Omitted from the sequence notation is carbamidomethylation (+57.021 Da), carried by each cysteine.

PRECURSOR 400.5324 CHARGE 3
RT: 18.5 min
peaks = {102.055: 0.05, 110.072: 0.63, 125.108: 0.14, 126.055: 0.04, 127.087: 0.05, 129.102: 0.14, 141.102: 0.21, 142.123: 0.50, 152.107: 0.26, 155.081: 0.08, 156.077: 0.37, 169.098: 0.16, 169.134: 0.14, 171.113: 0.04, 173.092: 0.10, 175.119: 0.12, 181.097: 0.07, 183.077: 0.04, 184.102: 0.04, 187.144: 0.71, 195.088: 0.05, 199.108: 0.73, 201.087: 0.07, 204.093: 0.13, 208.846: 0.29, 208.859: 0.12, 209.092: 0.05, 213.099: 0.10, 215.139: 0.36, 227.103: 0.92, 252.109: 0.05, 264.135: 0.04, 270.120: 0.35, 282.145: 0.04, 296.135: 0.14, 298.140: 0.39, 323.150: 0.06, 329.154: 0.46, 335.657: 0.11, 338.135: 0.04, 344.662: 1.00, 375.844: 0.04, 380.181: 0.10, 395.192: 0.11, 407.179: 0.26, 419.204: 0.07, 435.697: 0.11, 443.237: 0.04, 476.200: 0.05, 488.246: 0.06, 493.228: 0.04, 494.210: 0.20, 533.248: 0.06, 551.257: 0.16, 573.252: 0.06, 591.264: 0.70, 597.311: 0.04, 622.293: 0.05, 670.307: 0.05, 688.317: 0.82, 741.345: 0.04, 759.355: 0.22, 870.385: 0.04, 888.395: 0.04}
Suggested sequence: LTPEAPPSHGGH
Confidence: 99%
Precursor mass error: +1.9 ppm
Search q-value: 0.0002
Precursor neutral mass: 1198.575 Da
Identified fragments:
156.077,y1
213.099,y2
270.120,y3
407.179,y4
204.093,y4++
494.210,y5
591.264,y6
296.135,y6++
688.317,y7
344.662,y7++
759.355,y8
380.181,y8++
888.395,y9
493.228,y10++
329.154,y10+++
215.139,b2
195.088,y2-H2O
252.109,y3-H2O
476.200,y5-H2O
573.252,y6-H2O
670.307,y7-H2O
335.657,y7-H2O++
741.345,y8-H2O
870.385,y9-H2O
435.697,y9-H2O++
187.144,a2
141.102,internal-AP-CO
169.098,internal-AP
171.113,internal-TP-CO
173.092,internal-EA-CO
181.097,internal-TP-H2O
183.077,internal-EA-H2O
199.108,internal-TP
201.087,internal-EA
209.092,internal-PE-H2O
227.103,internal-PE
264.135,internal-PPS-H2O
282.145,internal-PPS
298.140,internal-PEA
395.192,internal-PEAP
419.204,internal-PPSH
533.248,internal-PPSHGG
102.055,imm(E)
110.072,imm(H)

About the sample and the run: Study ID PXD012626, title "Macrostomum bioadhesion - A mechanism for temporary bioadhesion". The sample is from Macrostomum lignano. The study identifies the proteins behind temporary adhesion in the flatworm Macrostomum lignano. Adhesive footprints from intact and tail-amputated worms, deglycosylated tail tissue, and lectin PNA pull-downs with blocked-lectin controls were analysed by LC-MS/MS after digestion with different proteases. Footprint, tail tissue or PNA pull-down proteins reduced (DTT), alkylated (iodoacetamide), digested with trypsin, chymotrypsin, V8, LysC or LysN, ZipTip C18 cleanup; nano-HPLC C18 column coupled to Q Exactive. Recorded for this sample: strain: DV1; material: tail tissue; extract: deglycosylated. The digestion used trypsin. Tandem mass spectra were obtained on Q Exactive by means of HCD fragmentation.